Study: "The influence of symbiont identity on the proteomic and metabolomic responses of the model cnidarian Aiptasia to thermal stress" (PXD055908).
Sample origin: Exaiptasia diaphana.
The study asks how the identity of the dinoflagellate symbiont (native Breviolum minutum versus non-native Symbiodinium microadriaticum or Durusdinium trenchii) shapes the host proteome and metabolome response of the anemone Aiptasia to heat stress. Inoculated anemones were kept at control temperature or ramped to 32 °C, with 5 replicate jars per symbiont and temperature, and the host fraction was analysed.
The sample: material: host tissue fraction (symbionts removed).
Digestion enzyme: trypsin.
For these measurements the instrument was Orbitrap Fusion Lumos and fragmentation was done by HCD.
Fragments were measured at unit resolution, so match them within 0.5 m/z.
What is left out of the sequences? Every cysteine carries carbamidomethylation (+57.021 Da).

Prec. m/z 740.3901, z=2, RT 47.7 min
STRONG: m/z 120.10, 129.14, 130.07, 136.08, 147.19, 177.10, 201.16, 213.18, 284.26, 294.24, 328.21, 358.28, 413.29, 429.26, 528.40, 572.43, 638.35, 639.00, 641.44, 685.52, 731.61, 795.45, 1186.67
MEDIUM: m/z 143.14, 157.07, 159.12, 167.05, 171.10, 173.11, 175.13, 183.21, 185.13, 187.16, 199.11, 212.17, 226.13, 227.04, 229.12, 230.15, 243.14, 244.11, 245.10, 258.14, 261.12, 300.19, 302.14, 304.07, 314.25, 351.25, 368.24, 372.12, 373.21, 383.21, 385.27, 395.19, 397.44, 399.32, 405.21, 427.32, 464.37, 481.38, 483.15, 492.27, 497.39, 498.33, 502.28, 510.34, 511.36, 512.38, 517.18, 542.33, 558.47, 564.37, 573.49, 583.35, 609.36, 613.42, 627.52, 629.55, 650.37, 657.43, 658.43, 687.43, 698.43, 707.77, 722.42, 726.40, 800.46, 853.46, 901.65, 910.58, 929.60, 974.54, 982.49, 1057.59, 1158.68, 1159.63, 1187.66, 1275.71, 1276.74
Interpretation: GFPNRIPFQEFK
Chance of being right: 99%
Mods: none; Elemental formula: C71H102N18O17; Calculated mass: 1478.7670 Da; Mass error: -0.9 ppm
Interpreted peaks:
  120.10 immonium F
  129.14 y1-H2O
  147.19 y1
  177.10 a2
  187.16 b2-H2O
  284.26 b3-H2O
  294.24 y2
  302.14 b3
  399.32 b4-NH3
  572.43 b5
  573.49 b5 isotope
  638.35 y10 2+
  685.52 b6
  698.43 y5
  731.61 p-H2O 2+
  795.45 y6
  929.60 b8
  1057.59 b9
  1186.67 b10
  1187.66 b10 isotope
  1275.71 y10
  1276.74 y10 isotope